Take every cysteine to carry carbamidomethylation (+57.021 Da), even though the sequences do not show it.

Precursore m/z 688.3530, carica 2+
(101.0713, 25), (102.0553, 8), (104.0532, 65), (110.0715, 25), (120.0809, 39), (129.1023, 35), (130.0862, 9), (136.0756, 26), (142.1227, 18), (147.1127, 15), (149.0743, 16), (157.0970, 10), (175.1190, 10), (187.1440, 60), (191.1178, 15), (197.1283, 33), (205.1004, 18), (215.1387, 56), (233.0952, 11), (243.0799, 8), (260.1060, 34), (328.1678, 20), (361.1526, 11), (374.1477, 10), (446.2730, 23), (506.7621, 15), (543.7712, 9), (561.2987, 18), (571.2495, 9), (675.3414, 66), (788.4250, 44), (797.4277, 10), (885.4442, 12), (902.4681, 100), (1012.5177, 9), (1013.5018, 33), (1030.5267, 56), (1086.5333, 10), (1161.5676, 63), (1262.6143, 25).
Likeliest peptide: ITMQNLNDRLAS - tentative / LTMQNLNDRLAS - tentative
I/L variants: identical fragment masses.
Neutral mass: 1374.691 Da
Fragment matches for the first candidate: 101.07 [imm. Q] | 104.05 [imm. M] | 187.14 [a2] | 197.13 [b2-H2O] | 205.10 [int(TM-CO)] | 215.14 [b2] | 233.10 [int(TM)] | 260.11 [int(MQ)] | 328.17 [b3-H2O] | 361.15 [int(TMQ)] | 374.15 [int(MQN)] | 446.27 [y4] | 506.76 [y9-H2O^2] | 543.77 [b9^2] | 561.30 [y5] | 571.25 [b5-NH3] | 675.34 [y6] | 788.43 [y7] | 885.44 [y8-NH3] | 902.47 [y8] | 1012.52 [y9-H2O] | 1013.50 [y9-NH3] | 1030.53 [y9] | 1086.53 [b9] | 1161.57 [y10] | 1262.61 [y11]

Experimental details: Origin (species): Homo sapiens. Digestion of the proteins employed trypsin. Acquisition: HCD on Q Exactive.